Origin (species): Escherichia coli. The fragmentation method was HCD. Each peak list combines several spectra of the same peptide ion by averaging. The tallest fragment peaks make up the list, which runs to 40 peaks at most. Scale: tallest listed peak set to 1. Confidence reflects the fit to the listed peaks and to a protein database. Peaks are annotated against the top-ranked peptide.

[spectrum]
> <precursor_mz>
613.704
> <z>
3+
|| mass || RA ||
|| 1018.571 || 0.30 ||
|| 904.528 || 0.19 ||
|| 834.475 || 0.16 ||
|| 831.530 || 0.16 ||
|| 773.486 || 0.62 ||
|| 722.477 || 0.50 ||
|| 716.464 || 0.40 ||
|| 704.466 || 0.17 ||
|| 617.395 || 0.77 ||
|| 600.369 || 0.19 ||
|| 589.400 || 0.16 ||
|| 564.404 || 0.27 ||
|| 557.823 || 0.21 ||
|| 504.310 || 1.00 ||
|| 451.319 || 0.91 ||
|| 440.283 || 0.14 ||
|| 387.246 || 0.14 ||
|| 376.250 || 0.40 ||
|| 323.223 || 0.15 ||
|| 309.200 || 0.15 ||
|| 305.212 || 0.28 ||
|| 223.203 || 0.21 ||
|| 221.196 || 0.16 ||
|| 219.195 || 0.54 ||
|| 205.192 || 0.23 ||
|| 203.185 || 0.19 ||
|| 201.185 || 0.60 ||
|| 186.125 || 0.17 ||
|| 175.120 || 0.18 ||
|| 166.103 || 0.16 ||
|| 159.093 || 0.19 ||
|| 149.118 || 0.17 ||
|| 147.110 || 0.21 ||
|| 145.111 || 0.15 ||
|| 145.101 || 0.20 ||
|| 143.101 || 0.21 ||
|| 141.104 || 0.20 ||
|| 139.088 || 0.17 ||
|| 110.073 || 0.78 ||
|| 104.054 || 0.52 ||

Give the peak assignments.
y1 451.32, y2 564.40, y4 722.48, b1 376.25, b2 504.31, b3 617.40, b4 716.46, b5 773.49, b6 904.53, b7 1018.57, y4-H2O 704.47, b3-NH3 600.37, a3 589.40, M immonium 104.05, tag ion 305.21

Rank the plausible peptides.
[iTRAQ8plex]-AQIVGMNVGTLK[iTRAQ8plex] (firm)

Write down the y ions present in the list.
y1, y2 and y4.